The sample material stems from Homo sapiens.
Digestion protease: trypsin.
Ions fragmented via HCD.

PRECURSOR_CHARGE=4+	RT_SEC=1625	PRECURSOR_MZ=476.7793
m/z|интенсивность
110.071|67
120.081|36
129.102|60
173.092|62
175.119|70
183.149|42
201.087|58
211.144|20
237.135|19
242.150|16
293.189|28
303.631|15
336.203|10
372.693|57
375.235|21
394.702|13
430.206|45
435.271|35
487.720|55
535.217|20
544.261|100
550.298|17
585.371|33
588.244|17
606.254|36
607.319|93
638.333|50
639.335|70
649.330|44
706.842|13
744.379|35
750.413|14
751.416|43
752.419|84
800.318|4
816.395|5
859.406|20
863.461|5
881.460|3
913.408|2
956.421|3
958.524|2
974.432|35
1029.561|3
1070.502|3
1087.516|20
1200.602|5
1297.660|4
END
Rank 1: VHVVDLKAESVAAPITVR, 0.90
Modifications: none
Calculated monoisotopic mass: 1903.0891 Da
Precursor mass error: -0.5 ppm
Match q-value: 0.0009
Species: Homo sapiens
Measured neutral mass: 1903.088 Da
Order not fixed by the main ion series: V1-H2, L6-A13, P14-I15, T16-V17
Fragment assignments:
mz,ion
110.071,imm. H
175.119,y1
237.135,b2
293.189,y5^2
336.203,b3
375.235,y3
435.271,b4
550.298,b5
585.371,y5